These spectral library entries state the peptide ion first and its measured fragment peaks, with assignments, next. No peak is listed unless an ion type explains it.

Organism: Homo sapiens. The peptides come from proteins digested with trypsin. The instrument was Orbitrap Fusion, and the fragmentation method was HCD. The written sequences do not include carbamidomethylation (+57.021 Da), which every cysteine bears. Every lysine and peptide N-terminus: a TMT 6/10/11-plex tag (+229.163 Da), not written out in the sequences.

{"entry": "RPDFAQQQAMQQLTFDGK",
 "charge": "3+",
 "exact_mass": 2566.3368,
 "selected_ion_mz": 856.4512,
 "mz": [120.080, 230.169, 257.123, 299.678, 376.275, 386.269, 433.295, 472.760, 536.788, 548.322, 598.349, 600.817, 627.823, 636.336, 695.389, 701.854, 765.884, 796.437, 816.449, 829.912, 909.521, 944.511, 1020.553, 1037.580, 1072.566, 1172.632, 1200.625, 1243.672, 1271.662, 1374.706, 1402.701],
 "intensity": [12, 48, 12, 25, 17, 17, 100, 13, 30, 45, 29, 80, 11, 65, 43, 18, 26, 68, 12, 15, 30, 15, 11, 14, 16, 10, 12, 15, 13, 17, 12],
 "label": ["Imm-F", "tag ion", "int(QQ)", "b3^2", "y1", "b1", "y2", "b6^2", "b7^2", "y3", "b3", "b8^2", "b9-NH3^2", "b9^2", "y4", "b10^2", "b11^2", "y5", "b5", "b12^2", "y6", "b6", "y7-NH3", "y7", "b7", "a8", "b8", "a9", "b9", "a10", "b10"]}
How sure: 0.99

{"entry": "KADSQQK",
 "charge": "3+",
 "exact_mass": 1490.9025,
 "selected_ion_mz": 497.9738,
 "mz": [230.169, 376.276, 387.249, 492.301, 494.792, 504.333, 558.820, 615.367, 719.423, 905.485],
 "intensity": [100, 23, 71, 12, 12, 16, 9, 9, 31, 10],
 "label": ["tag ion", "y1", "b3^2", "parent-NH3^3", "b5^2", "y2", "b6^2", "y3-NH3", "y4", "y6"]}
How sure: 0.99